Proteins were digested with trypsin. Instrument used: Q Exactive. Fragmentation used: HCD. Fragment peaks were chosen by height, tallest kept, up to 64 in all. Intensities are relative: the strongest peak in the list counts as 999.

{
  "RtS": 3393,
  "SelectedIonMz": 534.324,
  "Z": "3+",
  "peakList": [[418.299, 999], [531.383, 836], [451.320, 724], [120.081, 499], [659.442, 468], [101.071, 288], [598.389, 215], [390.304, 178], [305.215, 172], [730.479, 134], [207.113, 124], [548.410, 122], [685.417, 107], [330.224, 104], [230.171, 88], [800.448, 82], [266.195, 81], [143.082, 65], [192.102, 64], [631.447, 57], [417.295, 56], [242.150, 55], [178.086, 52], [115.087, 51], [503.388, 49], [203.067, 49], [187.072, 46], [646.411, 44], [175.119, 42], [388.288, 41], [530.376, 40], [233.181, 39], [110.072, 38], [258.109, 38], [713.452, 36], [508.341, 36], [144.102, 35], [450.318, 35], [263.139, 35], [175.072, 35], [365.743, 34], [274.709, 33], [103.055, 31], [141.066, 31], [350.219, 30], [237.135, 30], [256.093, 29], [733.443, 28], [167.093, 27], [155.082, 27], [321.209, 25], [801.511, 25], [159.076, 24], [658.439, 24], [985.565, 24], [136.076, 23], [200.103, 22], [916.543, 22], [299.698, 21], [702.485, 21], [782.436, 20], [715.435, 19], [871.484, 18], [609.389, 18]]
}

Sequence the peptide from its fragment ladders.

Neutral mass 1599.950 Da (precursor m/z 534.324, 3+).

Reading from the C-terminal end, the y series starts at water plus a proton (19.018):
y1 451.320: +432.302 = K(+304.21)
y2 598.389: +147.069 = F
y3 685.417: +87.028 = S
y4 800.448: +115.031 = D
y5 871.484: +71.036 = A
Going from the last y ion to the whole peptide (MH+): 729.47 = a gap of unknown composition

Here is the b series, read from the N-terminus and starting from a proton (1.007):
b1 418.299: +417.292 = L/I with the terminal +304.21
b2 531.383: +113.084 = L/I
b3 659.442: +128.059 = Q
b4 730.479: +71.037 = A
b5 801.511: +71.032 = A
b6 916.543: +115.032 = D
Spacing between the final b ion and MH+ minus water: 666.40 = a gap of unknown composition

Peptide match (tmtpro)-LLQAADSFK(tmtpro); calc. mass 1599.948 Da. The steps do not tell L from I, so the letters chosen there are not shown by the ladders.

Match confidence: 0.99
Fragment annotation: 101.07 (Q immonium), 115.09 (internal AA-28), 120.08 (F immonium), 143.08 (internal AA), 159.08 (internal AD-28), 175.07 (internal DS-28), 187.07 (internal AD), 200.10 (internal QA), 203.07 (internal DS), 242.15 (internal LQ), 258.11 (internal AAD), 299.70 (y2^2), 305.22 (cleaved tag), 390.30 (a1), 418.30 (b1), 451.32 (y1), 503.39 (a2), 531.38 (b2), 598.39 (y2), 631.45 (a3), 659.44 (b3), 685.42 (y3), 702.49 (a4), 713.45 (b4-17), 730.48 (b4), 782.44 (y4-18), 800.45 (y4), 801.51 (b5), 871.48 (y5), 916.54 (b6), 985.57 (b7-18)